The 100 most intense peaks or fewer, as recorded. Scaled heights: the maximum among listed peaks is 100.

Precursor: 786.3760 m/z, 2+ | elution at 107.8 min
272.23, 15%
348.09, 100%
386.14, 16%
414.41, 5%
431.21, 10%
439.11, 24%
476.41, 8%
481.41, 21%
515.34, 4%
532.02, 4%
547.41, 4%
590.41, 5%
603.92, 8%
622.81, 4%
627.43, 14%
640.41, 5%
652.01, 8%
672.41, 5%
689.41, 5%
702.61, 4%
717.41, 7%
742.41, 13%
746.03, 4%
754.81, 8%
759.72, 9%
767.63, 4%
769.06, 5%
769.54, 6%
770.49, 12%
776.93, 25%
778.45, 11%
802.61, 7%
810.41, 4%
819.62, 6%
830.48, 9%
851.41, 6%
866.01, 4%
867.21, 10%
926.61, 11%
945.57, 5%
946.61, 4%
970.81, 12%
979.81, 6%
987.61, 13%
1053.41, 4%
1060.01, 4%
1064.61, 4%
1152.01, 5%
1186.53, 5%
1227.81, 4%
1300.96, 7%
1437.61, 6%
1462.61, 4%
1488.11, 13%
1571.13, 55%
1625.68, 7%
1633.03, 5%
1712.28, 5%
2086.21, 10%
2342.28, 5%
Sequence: MVNGEWIDIQNPR (prob. 90%)
Mods: none | Elemental formula: C68H106N20O21S | Precursor mass error: -11.9 ppm | Precursor neutral mass: 1570.737 Da
Fragment matches: 272.23 is y(2); 386.14 is y(3); 627.43 is y(5); 742.41 is y(6); 1227.81 is y(10); 717.41 is b(6); 830.48 is b(7); 945.57 is b(8); 1186.53 is b(10); 689.41 is a(6); 776.93 is p-H2O^2

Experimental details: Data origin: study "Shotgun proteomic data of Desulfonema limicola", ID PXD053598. The sample originates from Desulfonema limicola str. Jadebusen. Cell pellets lysed in urea/thiourea buffer, reduced, alkylated, trypsin in-solution digest; 1 µg peptides on nanoRSLC trap plus 25 cm C18 column, 240-min gradient, captive spray ESI positive, amaZon speed ETD ion trap, top-20 MS/MS. Conditions of this sample: strain: Jadebusen; material: cells; extract: whole-cell urea/thiourea lysate, tryptic in-solution digest (shotgun). Cleavage enzyme: trypsin. The data come from Bruker Daltonics amaZon series. The fragment scans are low resolution (about ±0.5 m/z).